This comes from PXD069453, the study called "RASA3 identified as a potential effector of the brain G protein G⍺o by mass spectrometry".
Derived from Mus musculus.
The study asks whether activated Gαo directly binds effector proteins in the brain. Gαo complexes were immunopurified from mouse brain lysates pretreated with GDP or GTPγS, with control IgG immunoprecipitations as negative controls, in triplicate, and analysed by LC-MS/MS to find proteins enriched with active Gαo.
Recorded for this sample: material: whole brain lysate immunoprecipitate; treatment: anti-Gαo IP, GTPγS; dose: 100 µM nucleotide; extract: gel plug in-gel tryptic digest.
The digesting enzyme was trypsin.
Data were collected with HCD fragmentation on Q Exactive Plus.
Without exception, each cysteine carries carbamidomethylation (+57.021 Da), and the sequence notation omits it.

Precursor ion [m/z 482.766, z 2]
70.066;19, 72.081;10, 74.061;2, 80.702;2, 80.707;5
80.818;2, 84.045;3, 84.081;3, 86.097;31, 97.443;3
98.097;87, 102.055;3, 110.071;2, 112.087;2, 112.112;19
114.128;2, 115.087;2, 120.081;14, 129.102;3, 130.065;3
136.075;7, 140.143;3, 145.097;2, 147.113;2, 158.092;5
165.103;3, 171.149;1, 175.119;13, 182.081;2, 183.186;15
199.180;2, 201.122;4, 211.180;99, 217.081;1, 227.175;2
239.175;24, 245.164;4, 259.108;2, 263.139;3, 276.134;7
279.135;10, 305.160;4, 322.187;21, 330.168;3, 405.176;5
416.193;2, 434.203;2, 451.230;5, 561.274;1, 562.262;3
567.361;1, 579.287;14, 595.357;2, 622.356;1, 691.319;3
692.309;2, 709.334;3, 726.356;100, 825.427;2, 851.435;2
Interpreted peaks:
72.081  V immonium
84.045  E-H2O immonium
86.097  L/I immonium
102.055  E immonium
112.087  R-NH3 immonium
112.112  a1
120.081  F immonium
158.092  y1-NH3
175.119  y1
211.180  a2
239.175  b2
276.134  int. FQ
305.160  y2-NH3
322.187  y2
405.176  int. FQE
434.203  y3-NH3
451.230  y3
561.274  y4-H2O
562.262  y4-NH3
579.287  y4
709.334  y5-NH3
726.356  y5
825.427  y6
Match: [Delta:H(2)C(2)]-IVFQEFR [strong]
Modified residues: an acetaldehyde adduct on the N-terminus
Explained intensity: 65%
Bonds covered: 6 of 6
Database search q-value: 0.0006
Observed mass: 963.517 Da